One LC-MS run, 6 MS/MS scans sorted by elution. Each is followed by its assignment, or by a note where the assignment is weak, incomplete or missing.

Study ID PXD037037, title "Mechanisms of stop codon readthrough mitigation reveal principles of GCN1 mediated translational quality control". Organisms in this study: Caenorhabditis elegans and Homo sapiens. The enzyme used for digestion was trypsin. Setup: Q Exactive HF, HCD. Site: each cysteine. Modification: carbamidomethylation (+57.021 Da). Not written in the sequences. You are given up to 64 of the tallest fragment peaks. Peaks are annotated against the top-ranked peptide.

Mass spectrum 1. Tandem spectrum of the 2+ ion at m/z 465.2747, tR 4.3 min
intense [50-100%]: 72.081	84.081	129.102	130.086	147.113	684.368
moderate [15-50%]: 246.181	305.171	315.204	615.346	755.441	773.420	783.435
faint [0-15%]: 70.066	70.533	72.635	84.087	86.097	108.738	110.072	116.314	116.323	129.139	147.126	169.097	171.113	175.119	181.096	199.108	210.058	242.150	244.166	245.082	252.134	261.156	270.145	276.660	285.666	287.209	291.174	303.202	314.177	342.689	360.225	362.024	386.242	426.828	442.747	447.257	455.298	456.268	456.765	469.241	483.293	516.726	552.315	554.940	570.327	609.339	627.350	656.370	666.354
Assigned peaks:
147.113: y1
246.181: y2
303.202: y3
360.225: y4
447.257: y5
615.346: y7
773.420: y9
244.166: b2
315.204: b3
483.293: b5
242.150: b5²⁺
570.327: b6
285.666: b6²⁺
627.350: b7
314.177: b7²⁺
684.368: b8
342.689: b8²⁺
783.435: b9
129.102: y1-H2O
130.086: y1-NH3
552.315: b6-H2O
276.660: b6-H2O²⁺
609.339: b7-H2O
305.171: b7-H2O²⁺
666.354: b8-H2O
129.139: a1
287.209: a3
455.298: a5
656.370: a8
755.441: a9
456.268: precursor-H2O²⁺
456.765: precursor-NH3²⁺
169.097: int(AP)
469.241: int(PASGGV)
70.066: P immonium
72.081: V immonium
84.081: K-NH3 immonium
Call: (+28.03)-KSAPASGGVK - 90%
Mods: dimethylation on the N-terminus

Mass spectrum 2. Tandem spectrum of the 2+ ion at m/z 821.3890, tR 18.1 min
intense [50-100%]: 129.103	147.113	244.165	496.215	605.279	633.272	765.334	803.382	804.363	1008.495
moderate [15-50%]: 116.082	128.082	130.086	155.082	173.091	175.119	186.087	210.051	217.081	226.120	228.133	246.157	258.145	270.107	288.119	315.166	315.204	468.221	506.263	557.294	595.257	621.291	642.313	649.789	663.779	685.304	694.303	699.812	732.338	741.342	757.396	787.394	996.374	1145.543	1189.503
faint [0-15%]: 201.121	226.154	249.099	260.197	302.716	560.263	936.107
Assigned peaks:
147.113: y1
244.165: y2
315.204: y3
741.342: y6
1008.495: y9
1145.543: y10
217.081: b2
288.119: b3
496.215: b5
633.272: b6
1189.503: b11
595.257: b11²⁺
663.779: b12²⁺
129.103: y1-H2O
130.086: y1-NH3
226.154: y2-H2O
270.107: b3-H2O
468.221: a5
605.279: a6
Call: DTAAHHPAVCEHAPK picked at isotope +1 - 99%
Mods: only the fixed ones

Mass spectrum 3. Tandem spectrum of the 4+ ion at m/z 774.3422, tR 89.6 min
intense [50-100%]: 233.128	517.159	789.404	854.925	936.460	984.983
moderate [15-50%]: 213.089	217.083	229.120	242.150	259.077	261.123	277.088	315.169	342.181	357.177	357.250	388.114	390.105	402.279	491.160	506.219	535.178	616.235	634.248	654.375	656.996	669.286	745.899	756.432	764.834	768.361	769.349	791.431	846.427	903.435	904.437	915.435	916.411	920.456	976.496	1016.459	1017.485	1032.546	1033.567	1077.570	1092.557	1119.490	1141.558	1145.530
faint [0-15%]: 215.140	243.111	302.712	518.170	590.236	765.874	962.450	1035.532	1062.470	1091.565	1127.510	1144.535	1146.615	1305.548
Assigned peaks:
402.279: y3
654.375: y5
791.431: y6
920.456: y7
1033.567: y8
1146.615: y9
745.899: y12²⁺
789.404: y13²⁺
854.925: y14²⁺
936.460: y15²⁺
984.983: y16²⁺
656.996: y16³⁺
1035.532: y17²⁺
277.088: b2
535.178: b4
634.248: b5
903.435: y7-NH3
846.427: y14-NH3²⁺
213.089: b2-CH4SO
259.077: b2-H2O
388.114: b3-H2O
517.159: b4-H2O
616.235: b5-H2O
769.349: precursor-H2O⁴⁺
217.083: int(DT)
229.120: int(EV)
233.128: int(PY-CO)
261.123: int(PY)
357.177: int(NEL)
904.437: y7-NH3+i
Call: EM(+15.99)EEVCGGDTPYMSTNELLEHHDRVK picked at isotope +2 - 99%
Mods: oxidation on M2

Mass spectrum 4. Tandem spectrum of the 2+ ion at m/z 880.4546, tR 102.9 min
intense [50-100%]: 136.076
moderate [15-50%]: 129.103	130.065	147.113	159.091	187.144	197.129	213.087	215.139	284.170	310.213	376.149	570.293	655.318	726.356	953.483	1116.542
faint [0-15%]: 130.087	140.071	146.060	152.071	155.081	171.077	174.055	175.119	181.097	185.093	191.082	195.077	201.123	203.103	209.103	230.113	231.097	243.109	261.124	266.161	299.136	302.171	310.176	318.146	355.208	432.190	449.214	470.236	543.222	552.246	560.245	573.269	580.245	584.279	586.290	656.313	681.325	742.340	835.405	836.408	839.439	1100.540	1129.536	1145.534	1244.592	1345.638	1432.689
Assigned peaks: no ion series assigned
Call: no reliable match

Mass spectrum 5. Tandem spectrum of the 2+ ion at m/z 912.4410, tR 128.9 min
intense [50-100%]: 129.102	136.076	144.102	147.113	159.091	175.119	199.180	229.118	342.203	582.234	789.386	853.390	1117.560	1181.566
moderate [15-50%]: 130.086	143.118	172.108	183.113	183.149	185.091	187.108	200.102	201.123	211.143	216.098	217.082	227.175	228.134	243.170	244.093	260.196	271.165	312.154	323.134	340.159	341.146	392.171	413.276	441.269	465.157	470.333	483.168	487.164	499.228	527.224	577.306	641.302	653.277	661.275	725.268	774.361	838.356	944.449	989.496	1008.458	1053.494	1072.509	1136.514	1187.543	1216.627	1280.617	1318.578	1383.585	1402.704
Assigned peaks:
175.119: y1
392.171: y3
725.268: y6
838.356: y7
1008.458: y9
1136.514: y10
227.175: b2
342.203: b3
441.269: b4
661.275: y6-CH4SO
1187.543: y11-CH4SO
1318.578: y12-CH4SO
199.180: a2
413.276: a4
Call: LIDVMDQGLIGM(+15.99)EGCR picked at isotope +1 - 90%
Mods: oxidation on M12

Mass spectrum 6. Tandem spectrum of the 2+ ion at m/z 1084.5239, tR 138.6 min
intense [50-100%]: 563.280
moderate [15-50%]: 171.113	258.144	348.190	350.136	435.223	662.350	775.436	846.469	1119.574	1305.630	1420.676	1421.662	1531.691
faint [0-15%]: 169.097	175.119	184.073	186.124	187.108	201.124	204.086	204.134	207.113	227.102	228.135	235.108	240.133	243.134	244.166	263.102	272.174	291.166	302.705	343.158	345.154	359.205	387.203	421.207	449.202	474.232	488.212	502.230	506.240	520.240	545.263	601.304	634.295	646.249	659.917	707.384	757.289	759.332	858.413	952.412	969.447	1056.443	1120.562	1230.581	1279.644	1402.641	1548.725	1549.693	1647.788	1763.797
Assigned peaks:
204.134: y2
291.166: y3
348.190: y4
435.223: y5
563.280: y7
662.350: y8
775.436: y9
846.469: y10
1119.574: y12
1305.630: y14
1420.676: y15
1548.725: y16
1647.788: y17
171.113: b2
258.144: b3
520.240: b5
186.124: y2-H2O
187.108: y2-NH3
545.263: y7-H2O
1402.641: y15-H2O
1531.691: y16-NH3
240.133: b3-H2O
387.203: b4-H2O
502.230: b5-H2O
601.304: b6-H2O
201.124: int(IS)
207.113: int(SF-CO)
228.135: int(VQ)
235.108: int(SF)
263.102: int(FD)
350.136: int(SFD)
449.202: int(SFDV)
Call: GISFDVQN(+0.98)GECIALVGASGSGK picked at isotope +1 - 90%
Mods: deamidation on N8